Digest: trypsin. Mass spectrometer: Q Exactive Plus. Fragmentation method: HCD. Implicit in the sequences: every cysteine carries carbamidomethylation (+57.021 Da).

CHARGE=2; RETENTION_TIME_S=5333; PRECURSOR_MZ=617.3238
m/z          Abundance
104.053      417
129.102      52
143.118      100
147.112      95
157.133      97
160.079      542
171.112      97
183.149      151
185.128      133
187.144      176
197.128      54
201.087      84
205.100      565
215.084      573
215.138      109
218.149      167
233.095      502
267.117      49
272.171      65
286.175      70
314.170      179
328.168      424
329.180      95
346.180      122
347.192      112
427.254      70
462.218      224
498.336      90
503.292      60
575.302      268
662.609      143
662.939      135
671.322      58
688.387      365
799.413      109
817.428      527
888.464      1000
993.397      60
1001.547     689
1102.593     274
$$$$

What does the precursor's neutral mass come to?
Neutral mass = 2 × (m/z − 1.00728) = 1232.633 Da.

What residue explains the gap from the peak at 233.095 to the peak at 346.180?
The residue mass of leucine or isoleucine (L/I) is 113.084, which matches the gap of 113.085.

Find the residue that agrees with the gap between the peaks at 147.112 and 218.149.
The distance between the peaks is 71.037, which fits the residue mass of alanine (A), 71.037.

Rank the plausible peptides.
MTLAELLDEAK
Reliability: near certain, 99%
Alternative assignments: nothing close

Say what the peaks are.
y1 +K = 147.112, y2 +A = 218.149, y3 +E = 347.192, y4 +D = 462.218, y5 +L = 575.302, y6 +L = 688.387, y7 +E = 817.428, y8 +A = 888.464, y9 +L = 1001.547, y10 +T = 1102.593, b2 +MT = 233.095, b3 +L = 346.180, y1-H2O = 129.102, y3-H2O = 329.180, y7-H2O = 799.413, b2-H2O = 215.084, b3-H2O = 328.168, a2 = 205.100, int. LA-CO = 157.133, int. LA = 185.128, int. TL-CO = 187.144, int. TL-H2O = 197.128, int. AE = 201.087, int. TL = 215.138, int. TLA = 286.175, int. LAE = 314.170, int. LAEL = 427.254, imm(M) = 104.053

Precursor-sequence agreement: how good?
The deviation from the calculated m/z of 617.3234 is +0.7 ppm.

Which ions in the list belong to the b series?
b2 and b3.

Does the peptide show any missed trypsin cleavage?
None present.